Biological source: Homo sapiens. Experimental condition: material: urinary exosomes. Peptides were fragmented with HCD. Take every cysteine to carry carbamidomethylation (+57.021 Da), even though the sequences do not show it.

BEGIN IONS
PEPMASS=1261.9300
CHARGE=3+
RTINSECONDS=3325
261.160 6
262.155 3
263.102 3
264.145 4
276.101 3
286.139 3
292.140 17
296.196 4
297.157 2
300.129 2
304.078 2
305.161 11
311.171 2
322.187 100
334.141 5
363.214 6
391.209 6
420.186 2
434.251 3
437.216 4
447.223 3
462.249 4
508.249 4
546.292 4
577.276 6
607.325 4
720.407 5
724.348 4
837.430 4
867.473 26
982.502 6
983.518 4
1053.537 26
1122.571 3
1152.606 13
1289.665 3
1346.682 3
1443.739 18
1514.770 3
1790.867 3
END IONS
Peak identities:
- 322.187: y2 +FR
- 437.216: y3 +D
- 508.249: y4 +A
- 607.325: y5 +V
- 720.407: y6 +L
- 867.473: y7 +F
- 982.502: y8 +D
- 1053.537: y9 +A
- 1152.606: y10 +V
- 1289.665: y11 +H
- 1346.682: y12 +G
- 1443.739: y13 +P
- 1514.770: y14 +A
- 305.161: y2-NH3
- 420.186: y3-NH3
- 261.160: internal-FL
- 263.102: internal-DF
- 276.101: internal-MGS
- 286.139: internal-VAD
- 292.140: internal-PGH
- 334.141: internal-ADF
- 391.209: internal-PGHV
- 447.223: internal-ADFL
- 462.249: internal-PGHVA
- 577.276: internal-PGHVAD
Possible sequences:
- NASNSCTVLSLLGAPCAFMGSMAPGHVADFLVADFR [fairly confident]
Molecular formula: C164H255N45O50S4 | Precursor error: +0.1 ppm | Bond coverage: 13 of 35 | Protein's organism: Homo sapiens | Precursor neutral mass: 3782.768 Da